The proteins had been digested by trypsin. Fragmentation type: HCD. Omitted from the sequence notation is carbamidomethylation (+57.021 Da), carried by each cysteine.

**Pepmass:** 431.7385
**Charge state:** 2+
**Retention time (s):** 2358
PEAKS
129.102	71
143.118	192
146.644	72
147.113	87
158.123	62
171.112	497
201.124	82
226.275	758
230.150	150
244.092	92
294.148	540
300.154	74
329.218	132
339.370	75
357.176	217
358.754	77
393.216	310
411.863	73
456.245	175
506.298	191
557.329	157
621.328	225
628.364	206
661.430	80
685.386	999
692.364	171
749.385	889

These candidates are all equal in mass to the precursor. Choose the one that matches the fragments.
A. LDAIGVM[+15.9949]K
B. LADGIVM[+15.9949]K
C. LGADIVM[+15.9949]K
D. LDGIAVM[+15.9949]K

C. Tally of matched b and y ions: 5 for A, 7 for B, 9 for C and 4 for D.

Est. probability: 0.99
Ion assignments: 129.10 (y1-H2O) | 143.12 (a2) | 147.11 (y1) | 171.11 (b2) | 230.15 (y2-CH4SO) | 244.09 (int. GAD) | 294.15 (y2) | 300.15 (int. ADI) | 329.22 (y3-CH4SO) | 357.18 (b4) | 393.22 (y3) | 506.30 (y4) | 557.33 (y5-CH4SO) | 621.33 (y5) | 628.36 (y6-CH4SO) | 685.39 (y7-CH4SO) | 692.36 (y6) | 749.39 (y7)